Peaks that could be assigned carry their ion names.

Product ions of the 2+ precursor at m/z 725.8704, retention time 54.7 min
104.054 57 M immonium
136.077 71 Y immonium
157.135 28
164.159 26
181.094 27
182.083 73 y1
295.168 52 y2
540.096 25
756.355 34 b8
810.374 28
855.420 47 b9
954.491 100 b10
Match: AGNAALEEVVMALY (confidence 90%)
Modifications: none; Explained intensity: 76%; Bonds covered: 5 of 13; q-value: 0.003; Measured neutral mass: 1449.726 Da

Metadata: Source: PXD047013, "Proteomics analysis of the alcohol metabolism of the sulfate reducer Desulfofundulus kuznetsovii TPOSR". The sample derives from Desulfofundulus sp. TPOSR. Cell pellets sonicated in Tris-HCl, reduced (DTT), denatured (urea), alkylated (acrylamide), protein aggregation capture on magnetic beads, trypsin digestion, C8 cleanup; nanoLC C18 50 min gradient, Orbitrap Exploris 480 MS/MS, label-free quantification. Recorded for this sample: strain: TPOSR (DSM 110707); genome: GCF_011393055.1; material: cells; treatment: methanol (20 mM) as electron donor; time: mid-exponential phase. The enzyme used for digestion was trypsin. The mass spectrometer used was Orbitrap Exploris 480, with HCD as the fragmentation method.